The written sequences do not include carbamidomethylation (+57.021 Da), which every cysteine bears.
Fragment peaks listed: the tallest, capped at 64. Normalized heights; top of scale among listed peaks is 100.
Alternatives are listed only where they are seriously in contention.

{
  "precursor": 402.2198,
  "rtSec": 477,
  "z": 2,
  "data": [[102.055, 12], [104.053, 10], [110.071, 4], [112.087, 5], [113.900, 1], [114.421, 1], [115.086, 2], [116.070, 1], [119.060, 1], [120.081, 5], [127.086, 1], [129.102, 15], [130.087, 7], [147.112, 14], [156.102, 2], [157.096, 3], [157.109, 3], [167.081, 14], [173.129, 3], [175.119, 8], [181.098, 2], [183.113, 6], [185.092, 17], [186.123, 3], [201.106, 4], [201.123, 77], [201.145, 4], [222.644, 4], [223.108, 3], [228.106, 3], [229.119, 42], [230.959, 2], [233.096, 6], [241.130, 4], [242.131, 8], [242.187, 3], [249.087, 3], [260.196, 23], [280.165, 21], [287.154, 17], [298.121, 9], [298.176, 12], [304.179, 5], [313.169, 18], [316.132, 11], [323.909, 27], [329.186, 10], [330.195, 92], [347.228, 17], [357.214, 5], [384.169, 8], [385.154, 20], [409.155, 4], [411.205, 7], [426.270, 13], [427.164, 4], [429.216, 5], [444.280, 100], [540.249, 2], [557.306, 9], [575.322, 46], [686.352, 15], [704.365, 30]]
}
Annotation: 444.28 y(4) | 201.12 a(2) | 575.32 y(5) | 229.12 b(2) | 704.37 y(6) | 260.20 y(2) | 280.17 int(PSL-H2O) | 185.09 int(PS) | 347.23 y(3) | 129.10 y(1)-H2O | 686.35 y(6)-H2O | 167.08 int(PS-H2O) | 147.11 y(1) | 426.27 y(4)-H2O | 298.18 int(PSL) | 102.06 immonium E | 316.13 int(MPS) | 104.05 immonium M | 298.12 int(MPS-H2O) | 557.31 y(5)-H2O | 130.09 y(1)-NH3 | 429.22 int(MPSL) | 222.64 y(4)²⁺ | 157.10 int(PS-CO) | 242.19 y(2)-H2O
Sequences that fit: {"VEMPSLK": "firm, 99%"}
Elemental formula: C35H62N8O11S | Mass error: -1.0 ppm | Share of listed intensity explained: 64% | Cleavages seen: 6 of 6 | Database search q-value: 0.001

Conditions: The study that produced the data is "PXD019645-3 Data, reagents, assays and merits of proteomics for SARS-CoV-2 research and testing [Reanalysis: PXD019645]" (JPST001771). Experimental condition: material: cells. Protease for the digest: trypsin. The peptides were measured on Orbitrap Fusion Lumos.